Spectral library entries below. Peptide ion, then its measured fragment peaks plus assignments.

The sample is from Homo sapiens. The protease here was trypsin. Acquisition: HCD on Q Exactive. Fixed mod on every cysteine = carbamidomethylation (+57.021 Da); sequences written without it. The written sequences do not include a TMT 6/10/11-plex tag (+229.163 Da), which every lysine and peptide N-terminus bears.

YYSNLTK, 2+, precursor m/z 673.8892
120.081	7	?
133.043	3	?
136.076	13	immonium Y
173.150	3	?
175.119	8	?
188.160	7	?
230.170	100	whole tag
248.180	22	?
343.256	13	?
358.228	4	?
365.240	14	a1
376.275	42	y1
393.234	19	b1
471.313	8	?
477.324	16	y2
505.319	3	?
528.336	7	?
536.306	3	?
556.296	12	b2
583.355	3	?
603.368	2	?
633.357	11	?
641.420	4	?
643.328	3	b3
653.988	3	?
712.409	2	?
757.371	17	b4
770.459	7	?
791.481	13	y5
803.442	3	?
842.452	4	?
870.455	3	b5
884.480	3	?
954.544	12	y6
971.496	3	b6
1117.601	6	?
1188.642	14	?
1189.644	28	?
1191.647	18	?
1311.661	3	?
Est. probability: 0.99

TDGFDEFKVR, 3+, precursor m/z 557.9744
120.081	37	immonium F
136.076	10	?
158.092	14	y1-NH3
173.150	17	?
175.119	64	y1
186.153	12	?
212.103	8	?
230.170	100	whole tag
248.181	24	?
303.224	8	a1
331.218	21	b1
376.276	11	?
386.260	8	?
389.760	22	y4^2+
444.302	11	?
445.276	11	y5-H2O^2+
446.245	45	b2
454.282	69	y5^2+
503.265	26	b3
613.840	40	y8^2+
614.418	11	y3-NH3
622.339	10	a4
623.398	8	?
634.374	11	int EFK
650.334	21	b4
685.872	17	?
699.869	30	b8^2+
721.875	10	?
749.404	8	b9^2+
749.898	9	?
750.391	20	?
752.441	25	?
758.401	10	?
758.901	90	?
765.362	57	b5
894.407	20	b6
1058.494	8	?
1071.556	18	?
1344.643	8	?
1361.681	36	?
Est. probability: 0.99